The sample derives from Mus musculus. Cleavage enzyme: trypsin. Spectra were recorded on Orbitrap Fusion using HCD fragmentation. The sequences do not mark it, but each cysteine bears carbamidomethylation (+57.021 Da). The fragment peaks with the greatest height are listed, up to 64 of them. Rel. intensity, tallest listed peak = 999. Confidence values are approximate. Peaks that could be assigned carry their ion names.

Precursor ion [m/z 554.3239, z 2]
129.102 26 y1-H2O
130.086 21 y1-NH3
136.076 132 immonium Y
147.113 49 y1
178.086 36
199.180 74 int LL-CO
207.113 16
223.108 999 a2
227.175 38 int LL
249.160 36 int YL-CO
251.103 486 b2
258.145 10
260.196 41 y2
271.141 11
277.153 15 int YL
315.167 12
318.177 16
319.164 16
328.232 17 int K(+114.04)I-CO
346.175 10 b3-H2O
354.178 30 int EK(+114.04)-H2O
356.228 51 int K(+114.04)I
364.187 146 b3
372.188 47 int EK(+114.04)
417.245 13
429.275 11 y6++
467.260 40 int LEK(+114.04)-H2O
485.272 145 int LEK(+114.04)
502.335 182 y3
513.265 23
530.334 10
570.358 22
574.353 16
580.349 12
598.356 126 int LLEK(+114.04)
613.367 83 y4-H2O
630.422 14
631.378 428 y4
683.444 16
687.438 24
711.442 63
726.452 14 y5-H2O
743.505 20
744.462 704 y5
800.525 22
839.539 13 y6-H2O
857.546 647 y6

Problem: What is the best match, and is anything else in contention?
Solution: SYLLEK(+114.04)IK (near certain, 99%)

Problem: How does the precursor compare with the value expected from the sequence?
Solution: Expected m/z 554.3241; deviation -0.3 ppm.